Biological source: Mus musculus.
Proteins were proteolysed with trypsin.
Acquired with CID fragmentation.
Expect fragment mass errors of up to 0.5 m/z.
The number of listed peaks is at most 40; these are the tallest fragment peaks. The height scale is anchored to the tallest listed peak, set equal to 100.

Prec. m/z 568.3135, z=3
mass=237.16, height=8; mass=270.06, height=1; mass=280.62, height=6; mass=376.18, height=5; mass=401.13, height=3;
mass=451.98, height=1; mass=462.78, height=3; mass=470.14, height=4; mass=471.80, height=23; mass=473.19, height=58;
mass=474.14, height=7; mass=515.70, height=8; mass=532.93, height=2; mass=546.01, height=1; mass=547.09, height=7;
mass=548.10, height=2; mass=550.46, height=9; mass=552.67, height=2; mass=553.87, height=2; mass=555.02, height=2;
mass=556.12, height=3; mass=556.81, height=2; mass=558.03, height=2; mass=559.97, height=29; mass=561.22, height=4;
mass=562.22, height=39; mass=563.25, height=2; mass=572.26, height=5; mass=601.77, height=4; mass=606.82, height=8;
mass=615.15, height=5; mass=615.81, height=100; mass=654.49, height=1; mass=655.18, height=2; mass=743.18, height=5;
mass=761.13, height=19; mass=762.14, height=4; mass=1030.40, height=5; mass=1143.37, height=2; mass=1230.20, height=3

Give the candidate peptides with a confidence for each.
(tmt)-SDESLPDGLSPK(tmt) [0.99]

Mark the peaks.
| m/z | ion |
|---|---|
| 237.16 | y2^2 |
| 280.62 | y3^2 |
| 376.18 | y1 |
| 462.78 | y7-H2O^2 |
| 471.80 | y7^2 |
| 473.19 | y2 |
| 474.14 | y2 M+1 |
| 515.70 | b8^2 |
| 561.22 | b3 |
| 562.22 | prec-H2O^3 |
| 606.82 | b10-H2O^2 |
| 615.81 | b10^2 |
| 743.18 | b5-H2O |
| 761.13 | b5 |
| 762.14 | b5 M+1 |
| 1030.40 | b8 |
| 1143.37 | b9 |

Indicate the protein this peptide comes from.
RING finger protein 214 (Rnf214, Q8BFU3), residues 27 to 38.

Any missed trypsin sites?
Missed cleavages: none.